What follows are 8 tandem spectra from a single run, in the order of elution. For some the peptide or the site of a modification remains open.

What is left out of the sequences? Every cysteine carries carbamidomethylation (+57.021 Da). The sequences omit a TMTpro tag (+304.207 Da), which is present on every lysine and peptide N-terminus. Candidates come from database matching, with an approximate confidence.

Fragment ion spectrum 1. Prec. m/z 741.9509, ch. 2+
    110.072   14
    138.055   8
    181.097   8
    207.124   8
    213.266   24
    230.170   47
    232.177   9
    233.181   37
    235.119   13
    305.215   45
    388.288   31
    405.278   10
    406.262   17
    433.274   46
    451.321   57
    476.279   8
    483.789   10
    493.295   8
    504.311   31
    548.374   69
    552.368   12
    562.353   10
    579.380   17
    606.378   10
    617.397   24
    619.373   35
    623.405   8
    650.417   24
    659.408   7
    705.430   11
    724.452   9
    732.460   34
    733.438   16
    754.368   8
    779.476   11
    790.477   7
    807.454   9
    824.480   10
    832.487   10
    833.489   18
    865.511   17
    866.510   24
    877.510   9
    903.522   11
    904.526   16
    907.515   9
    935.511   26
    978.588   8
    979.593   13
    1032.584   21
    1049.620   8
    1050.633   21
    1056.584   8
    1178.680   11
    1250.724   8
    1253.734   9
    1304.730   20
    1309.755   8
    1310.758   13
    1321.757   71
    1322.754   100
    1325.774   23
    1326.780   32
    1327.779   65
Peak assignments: 305.215 is intact tag; 405.278 is a1; 433.274 is b1; 451.321 is y1; 504.311 is b2; 562.353 is y2-NH3; 579.380 is y2; 617.397 is b3; 650.417 is y3; 832.487 is b5; 833.489 is b5 isotope; 865.511 is y5; 866.510 is y5 isotope; 903.522 is b6; 904.526 is b6 isotope; 978.588 is y6; 979.593 is y6 isotope; 1049.620 is y7; 1050.633 is y7 isotope
Candidates:
1) QALSQAQK picked at isotope +1, confident, 99%
Molecular formula: C52[13C]14H114N14[15N]4O19; From protein: TATA element modulatory factor (TMF1, P82094); Location: 15-22; Organism: Homo sapiens; Measured neutral mass: 1481.887 Da (M+1 peak)

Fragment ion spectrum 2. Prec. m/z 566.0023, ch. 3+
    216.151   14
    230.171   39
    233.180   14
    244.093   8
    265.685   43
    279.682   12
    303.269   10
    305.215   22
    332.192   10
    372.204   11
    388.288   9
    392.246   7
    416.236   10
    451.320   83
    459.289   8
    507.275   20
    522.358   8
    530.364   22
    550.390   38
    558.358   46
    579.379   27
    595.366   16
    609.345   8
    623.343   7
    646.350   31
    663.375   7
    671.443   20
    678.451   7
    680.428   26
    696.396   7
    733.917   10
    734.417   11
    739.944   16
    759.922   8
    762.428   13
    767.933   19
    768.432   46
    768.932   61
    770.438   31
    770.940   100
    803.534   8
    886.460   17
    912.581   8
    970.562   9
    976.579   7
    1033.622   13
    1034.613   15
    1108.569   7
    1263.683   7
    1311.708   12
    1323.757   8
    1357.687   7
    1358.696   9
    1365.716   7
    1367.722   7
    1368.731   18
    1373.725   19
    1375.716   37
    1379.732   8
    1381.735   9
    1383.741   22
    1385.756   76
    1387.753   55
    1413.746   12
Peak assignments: 305.215 is intact tag; 332.192 is b3++; 372.204 is b4-NH3++; 392.246 is b1; 451.320 is y1; 507.275 is b2; 522.358 is y2; 579.379 is y3; 595.366 is y8++; 623.343 is b9++; 646.350 is b3-NH3; 663.375 is b3; 680.428 is y4; 886.460 is b5-NH3; 1033.622 is y7
Candidates:
1) SDRPE[Methyl]LTGAK, probable, 90%
Molecular formula: C61[13C]14H128N16[15N]4O23; From protein: Electron transfer flavoprotein subunit alpha, mitochondrial (ETFA, P13804); Location: 207-216; Organism: Homo sapiens; Measured neutral mass: 1694.985 Da

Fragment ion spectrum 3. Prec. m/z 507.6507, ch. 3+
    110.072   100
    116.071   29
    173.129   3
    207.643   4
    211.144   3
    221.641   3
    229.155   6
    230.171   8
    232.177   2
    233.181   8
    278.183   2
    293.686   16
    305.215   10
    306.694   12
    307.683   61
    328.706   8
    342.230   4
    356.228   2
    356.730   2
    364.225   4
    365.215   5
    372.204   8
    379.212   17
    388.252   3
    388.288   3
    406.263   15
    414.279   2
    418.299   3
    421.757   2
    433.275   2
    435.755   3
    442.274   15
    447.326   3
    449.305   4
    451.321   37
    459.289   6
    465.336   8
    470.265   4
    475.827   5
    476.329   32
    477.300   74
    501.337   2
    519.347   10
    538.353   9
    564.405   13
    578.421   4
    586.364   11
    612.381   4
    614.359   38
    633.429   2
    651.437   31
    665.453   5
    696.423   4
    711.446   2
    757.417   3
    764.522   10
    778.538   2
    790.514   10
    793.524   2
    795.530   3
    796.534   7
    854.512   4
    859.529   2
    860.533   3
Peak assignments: 110.072 is imm(H); 305.215 is intact tag; 307.683 is b3++; 379.212 is b4++; 406.263 is b1; 435.755 is b5++; 449.305 is a2; 451.321 is y1; 459.289 is b2-H2O; 470.265 is b6-H2O++; 477.300 is b2; 564.405 is y2; 586.364 is a3; 614.359 is b3; 633.429 is y3-H2O; 651.437 is y3; 757.417 is b4; 764.522 is y4
Candidates:
1) TAHE[Methyl]ISLK, probable, 90%
Molecular formula: C56[13C]14H119N13[15N]4O19; From protein: Nuclear receptor corepressor 1 (NCOR1, O75376); Location: 1237-1244; Organism: Homo sapiens; Measured neutral mass: 1519.930 Da

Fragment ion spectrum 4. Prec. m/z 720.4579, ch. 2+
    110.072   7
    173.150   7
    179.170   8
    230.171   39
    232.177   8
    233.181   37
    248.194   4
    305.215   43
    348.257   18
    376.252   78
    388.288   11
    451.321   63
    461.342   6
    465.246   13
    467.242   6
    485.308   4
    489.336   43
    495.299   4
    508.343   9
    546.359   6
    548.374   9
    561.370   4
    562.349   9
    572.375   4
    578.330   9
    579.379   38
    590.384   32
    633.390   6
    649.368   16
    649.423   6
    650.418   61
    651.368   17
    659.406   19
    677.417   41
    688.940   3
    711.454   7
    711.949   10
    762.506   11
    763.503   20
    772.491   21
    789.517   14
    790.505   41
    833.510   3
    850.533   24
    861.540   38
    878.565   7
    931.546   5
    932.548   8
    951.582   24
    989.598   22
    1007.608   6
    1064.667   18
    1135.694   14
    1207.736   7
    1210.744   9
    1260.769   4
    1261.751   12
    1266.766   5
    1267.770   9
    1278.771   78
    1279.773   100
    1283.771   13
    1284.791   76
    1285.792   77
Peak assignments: 305.215 is intact tag; 348.257 is a1; 376.252 is b1; 451.321 is y1; 461.342 is a2; 489.336 is b2; 561.370 is y2-H2O; 562.349 is y2-NH3; 572.375 is b3-H2O; 579.379 is y2; 590.384 is b3; 633.390 is y3-NH3; 649.423 is a4; 650.418 is y3; 659.406 is b4-H2O; 677.417 is b4; 711.454 is precursor-H2O++; 711.949 is precursor-NH3++; 762.506 is a5; 763.503 is y4; 772.491 is b5-H2O; 790.505 is b5; 833.510 is y5-NH3; 850.533 is y5; 861.540 is b6; 951.582 is y6; 989.598 is b7; 1064.667 is y7
Candidates:
1) ALTSIAQK, confident, 99%
Molecular formula: C52[13C]14H116N12[15N]4O18; From protein: Cytosolic Fe-S cluster assembly factor NUBP2 (NUBP2, Q9Y5Y2); Location: 254-261; Organism: Homo sapiens; Measured neutral mass: 1438.901 Da

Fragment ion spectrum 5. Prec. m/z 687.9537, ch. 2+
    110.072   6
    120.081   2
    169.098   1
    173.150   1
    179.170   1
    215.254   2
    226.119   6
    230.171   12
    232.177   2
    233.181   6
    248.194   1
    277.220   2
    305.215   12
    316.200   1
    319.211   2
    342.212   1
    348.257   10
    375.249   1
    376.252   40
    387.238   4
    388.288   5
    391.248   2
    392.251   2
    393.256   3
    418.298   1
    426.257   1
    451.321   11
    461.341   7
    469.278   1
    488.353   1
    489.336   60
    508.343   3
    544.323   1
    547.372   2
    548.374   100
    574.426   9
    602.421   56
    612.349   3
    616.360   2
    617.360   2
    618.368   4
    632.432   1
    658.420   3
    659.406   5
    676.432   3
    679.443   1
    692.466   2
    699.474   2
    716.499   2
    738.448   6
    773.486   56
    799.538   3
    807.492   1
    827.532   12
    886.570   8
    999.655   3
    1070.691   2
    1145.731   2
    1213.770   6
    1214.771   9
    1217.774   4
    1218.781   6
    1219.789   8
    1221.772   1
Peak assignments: 226.119 is internal-PQ; 305.215 is intact tag; 348.257 is a1; 376.252 is b1; 451.321 is y1; 461.341 is a2; 489.336 is b2; 548.374 is y2; 574.426 is a3; 602.421 is b3; 658.420 is y3-H2O; 659.406 is y3-NH3; 676.432 is y3; 679.443 is precursor-NH3++; 699.474 is b4; 773.486 is y4; 799.538 is a5; 827.532 is b5; 886.570 is y5; 999.655 is y6
Candidates:
1) ALLPQPK, confident, 99%
Molecular formula: C52[13C]14H113N11[15N]4O15; From protein: Proline-rich protein PRCC (PRCC, Q92733); Location: 182-188; Organism: Homo sapiens; Measured neutral mass: 1373.893 Da

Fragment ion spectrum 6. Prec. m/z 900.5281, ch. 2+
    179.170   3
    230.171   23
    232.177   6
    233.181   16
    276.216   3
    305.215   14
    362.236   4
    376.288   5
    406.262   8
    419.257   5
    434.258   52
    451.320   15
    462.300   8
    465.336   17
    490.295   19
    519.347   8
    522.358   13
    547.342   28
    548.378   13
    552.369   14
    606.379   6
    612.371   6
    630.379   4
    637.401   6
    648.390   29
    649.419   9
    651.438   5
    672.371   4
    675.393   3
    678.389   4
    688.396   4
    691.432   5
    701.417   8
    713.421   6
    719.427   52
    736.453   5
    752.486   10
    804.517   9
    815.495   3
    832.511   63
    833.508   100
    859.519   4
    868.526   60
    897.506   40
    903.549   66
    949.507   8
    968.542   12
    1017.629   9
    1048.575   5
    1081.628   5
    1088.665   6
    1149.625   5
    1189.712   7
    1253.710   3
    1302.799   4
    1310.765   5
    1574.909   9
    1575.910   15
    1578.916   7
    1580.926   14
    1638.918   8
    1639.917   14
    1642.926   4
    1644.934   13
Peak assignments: 305.215 is intact tag; 362.236 is b1; 419.257 is b2; 451.320 is y1; 462.300 is a3; 490.295 is b3; 552.369 is y2; 651.438 is y3; 688.396 is b5; 752.486 is y4; 949.507 is b7; 1048.575 is b8; 1149.625 is b9; 1310.765 is y9
Candidates:
1) GGAPTFNVTVTK, probable, 90%
Molecular formula: C69[13C]14H136N16[15N]4O23; From protein: Profilin-1 (PFN1, P07737); Location: 94-105; Organism: Homo sapiens; Measured neutral mass: 1799.042 Da

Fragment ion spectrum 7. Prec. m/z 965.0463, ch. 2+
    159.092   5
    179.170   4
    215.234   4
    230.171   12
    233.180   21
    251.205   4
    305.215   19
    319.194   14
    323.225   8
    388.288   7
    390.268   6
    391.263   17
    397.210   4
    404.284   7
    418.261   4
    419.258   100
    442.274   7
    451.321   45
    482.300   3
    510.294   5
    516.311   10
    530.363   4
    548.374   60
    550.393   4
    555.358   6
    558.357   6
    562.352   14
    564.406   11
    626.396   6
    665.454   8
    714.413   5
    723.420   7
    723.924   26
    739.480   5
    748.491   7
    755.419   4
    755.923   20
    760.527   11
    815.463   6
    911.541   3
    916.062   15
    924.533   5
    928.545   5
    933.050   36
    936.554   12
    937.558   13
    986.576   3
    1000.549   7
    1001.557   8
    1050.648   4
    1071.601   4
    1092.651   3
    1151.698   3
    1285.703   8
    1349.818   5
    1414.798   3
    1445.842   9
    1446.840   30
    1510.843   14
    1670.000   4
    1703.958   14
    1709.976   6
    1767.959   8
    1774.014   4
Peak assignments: 305.215 is intact tag; 391.263 is a1; 397.210 is internal-PPTT; 419.258 is b1; 451.321 is y1; 510.294 is internal-PPTTI; 516.311 is b2; 564.406 is y2; 665.454 is y3; 714.413 is b4; 723.420 is y11-CH4SO++; 723.924 is y11-CH4SO++ isotope; 755.419 is y11++; 755.923 is y11++ isotope; 815.463 is b5; 928.545 is b6; 936.554 is y6-CH4SO; 937.558 is y6-CH4SO isotope; 1000.549 is y6; 1001.557 is y6 isotope; 1445.842 is y11-CH4SO; 1446.840 is y11-CH4SO isotope
Candidates:
1) NPPTTIGM[Oxidation]MTLK picked at isotope +1, possible, 55%
2) NPPTTIGMM[Oxidation]TLK picked at isotope +1, possible, 45%
Too few site-determining ions to place the modification firmly.
From protein: Telomeric repeat-binding factor 2 (TERF2, Q15554); Location: 320-331; Organism: Homo sapiens; Measured neutral mass: 1928.078 Da (M+1 peak)

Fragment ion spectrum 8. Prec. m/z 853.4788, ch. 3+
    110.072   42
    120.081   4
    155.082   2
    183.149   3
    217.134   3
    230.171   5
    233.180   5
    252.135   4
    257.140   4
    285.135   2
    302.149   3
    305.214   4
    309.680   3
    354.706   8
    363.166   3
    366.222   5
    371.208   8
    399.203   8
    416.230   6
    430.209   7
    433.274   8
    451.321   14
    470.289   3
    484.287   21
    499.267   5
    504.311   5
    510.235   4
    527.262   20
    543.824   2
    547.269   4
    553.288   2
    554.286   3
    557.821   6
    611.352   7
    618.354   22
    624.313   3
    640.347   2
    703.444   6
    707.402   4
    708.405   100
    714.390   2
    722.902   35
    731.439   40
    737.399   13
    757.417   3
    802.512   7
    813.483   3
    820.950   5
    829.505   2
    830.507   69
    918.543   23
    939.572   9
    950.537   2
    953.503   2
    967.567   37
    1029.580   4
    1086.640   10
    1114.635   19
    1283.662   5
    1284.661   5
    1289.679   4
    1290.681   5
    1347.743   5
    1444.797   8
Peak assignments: 110.072 is imm(H); 120.081 is imm(F); 155.082 is internal-PG; 252.135 is internal-PPG; 257.140 is internal-HF-CO; 285.135 is internal-HF; 302.149 is internal-PGF; 305.214 is intact tag; 354.706 is y3++; 399.203 is internal-FPPG; 430.209 is internal-PGFQ; 433.274 is b1; 451.321 is y1; 484.287 is b6++; 504.311 is b2; 527.262 is internal-PPGFQ; 557.821 is b7++; 611.352 is y2; 618.354 is b3; 624.313 is internal-PPGFQP; 640.347 is internal-PGFQPI; 703.444 is a4; 708.405 is y3; 714.390 is y10-NH3++; 722.902 is y10++; 731.439 is b4; 802.512 is a5; 813.483 is b5-NH3; 820.950 is b12++; 830.507 is b5; 918.543 is y5; 939.572 is a6; 950.537 is b6-NH3; 967.567 is b6; 1029.580 is y6-NH3; 1086.640 is a7; 1114.635 is b7; 1347.743 is y9; 1444.797 is y10
Candidates:
1) QANLVHFPPGFQPIPCK, confident, 99%
Molecular formula: C107[13C]14H186N26[15N]4O28S; From protein: Signal recognition particle subunit SRP68 (SRP68, Q9UHB9); Location: 571-587; Organism: Homo sapiens; Measured neutral mass: 2557.415 Da

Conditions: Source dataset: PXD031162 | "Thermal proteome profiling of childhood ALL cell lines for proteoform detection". The sample was taken from Homo sapiens. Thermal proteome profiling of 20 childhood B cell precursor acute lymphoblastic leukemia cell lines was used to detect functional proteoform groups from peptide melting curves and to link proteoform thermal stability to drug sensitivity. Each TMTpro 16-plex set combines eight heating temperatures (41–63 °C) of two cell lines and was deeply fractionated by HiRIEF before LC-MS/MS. Cells heated 3 min at 8 temperatures (41–63 °C), freeze-thaw lysis, soluble fraction digested with Lys-C/trypsin, TMTpro 16-plex labeled (two cell lines per set), HiRIEF fractionation (pI 3-10), nanoLC C18 on Q Exactive HF, DDA top5 HCD. Conditions of this sample: material: cells; health: childhood B cell precursor acute lymphoblastic leukemia; extract: soluble protein after heat treatment; fraction: 57. The peptides come from proteins digested with trypsin. The peptide ions were fragmented by HCD; the mass spectrometer was Q Exactive HF.